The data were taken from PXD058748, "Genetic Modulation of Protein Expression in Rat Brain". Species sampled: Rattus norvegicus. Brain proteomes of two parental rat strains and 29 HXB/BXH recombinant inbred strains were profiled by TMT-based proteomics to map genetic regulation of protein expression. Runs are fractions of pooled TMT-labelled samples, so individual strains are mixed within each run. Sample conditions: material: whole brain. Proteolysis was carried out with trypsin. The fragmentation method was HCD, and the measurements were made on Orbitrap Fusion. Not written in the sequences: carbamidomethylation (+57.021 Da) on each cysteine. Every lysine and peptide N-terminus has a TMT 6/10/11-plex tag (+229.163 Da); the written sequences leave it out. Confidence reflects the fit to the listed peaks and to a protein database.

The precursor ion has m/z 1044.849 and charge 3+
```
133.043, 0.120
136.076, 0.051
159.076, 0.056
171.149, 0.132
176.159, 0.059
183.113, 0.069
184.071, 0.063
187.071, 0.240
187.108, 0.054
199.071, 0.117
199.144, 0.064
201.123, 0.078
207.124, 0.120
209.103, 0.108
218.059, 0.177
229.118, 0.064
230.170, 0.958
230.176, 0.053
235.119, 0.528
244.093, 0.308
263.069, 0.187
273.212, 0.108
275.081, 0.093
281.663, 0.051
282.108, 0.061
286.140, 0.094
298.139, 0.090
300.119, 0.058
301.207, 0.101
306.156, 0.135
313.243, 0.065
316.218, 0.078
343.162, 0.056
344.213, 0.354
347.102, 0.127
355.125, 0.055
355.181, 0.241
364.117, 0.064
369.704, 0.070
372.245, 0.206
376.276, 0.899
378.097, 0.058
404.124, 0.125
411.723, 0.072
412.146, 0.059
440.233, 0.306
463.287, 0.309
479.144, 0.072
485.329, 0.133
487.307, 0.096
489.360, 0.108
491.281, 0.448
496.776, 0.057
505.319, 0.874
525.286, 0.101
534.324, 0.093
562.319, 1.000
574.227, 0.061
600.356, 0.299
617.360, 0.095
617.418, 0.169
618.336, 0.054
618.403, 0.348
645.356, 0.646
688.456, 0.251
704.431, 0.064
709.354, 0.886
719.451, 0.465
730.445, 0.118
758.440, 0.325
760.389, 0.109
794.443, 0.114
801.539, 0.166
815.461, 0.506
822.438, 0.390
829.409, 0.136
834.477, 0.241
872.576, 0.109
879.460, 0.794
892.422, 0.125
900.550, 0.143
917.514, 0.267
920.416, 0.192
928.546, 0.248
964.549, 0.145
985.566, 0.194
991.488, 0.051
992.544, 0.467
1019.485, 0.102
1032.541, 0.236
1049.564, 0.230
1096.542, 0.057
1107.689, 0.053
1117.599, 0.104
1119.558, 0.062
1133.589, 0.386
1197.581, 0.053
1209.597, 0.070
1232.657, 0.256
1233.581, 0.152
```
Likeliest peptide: NFAM[+15.9949]IGLGCGEGGEVVVTDM[+15.9949]DTIEK, near certain, 98%
Theoretical neutral mass: 3131.5231 Da
Explained intensity: 71%
Bonds covered: 16 of 24
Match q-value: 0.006
From protein: Ubiquitin-like modifier-activating enzyme 1 (Uba1, Q5U300)
Protein positions: 486-510
Species: Rattus norvegicus
Residues whose order the peaks leave open: G10-V17, D19-M20
Identified fragments: 133.043 -> imm(C(cam)), 159.076 -> internal GE-28, 171.149 -> internal VV-28, 183.113 -> internal VT-18, 187.071 -> internal GE, 199.144 -> internal VV, 201.123 -> internal VT, 218.059 -> internal GC, 229.118 -> internal EV, 230.170 -> whole tag, 244.093 -> internal GEG, 263.069 -> internal DM[+15.9949], 275.081 -> internal GCG, 286.140 -> internal GEV, 316.218 -> a1, 343.162 -> internal GGEV, 344.213 -> b1, 347.102 -> internal CGE, 364.117 -> internal TDM[+15.9949], 376.276 -> y1, 378.097 -> internal DM[+15.9949]D, 404.124 -> internal GCGE, 463.287 -> a2, 479.144 -> internal TDM[+15.9949]D, 487.307 -> y2-18, 491.281 -> b2, 505.319 -> y2, 534.324 -> a3, 562.319 -> b3, 618.403 -> y3, 645.356 -> b4-64, 709.354 -> b4, 719.451 -> y4, 758.440 -> b5-64, 794.443 -> a5, 815.461 -> b6-64, 822.438 -> b5, 834.477 -> y5, 879.460 -> b6, 917.514 -> y6-64, 928.546 -> b7-64, 964.549 -> a7, 985.566 -> b8-64, 992.544 -> b7, 1032.541 -> b8-17, 1049.564 -> b8, 1096.542 -> y7, 1133.589 -> y8-64, 1197.581 -> y8, 1209.597 -> b9, 1232.657 -> y9-64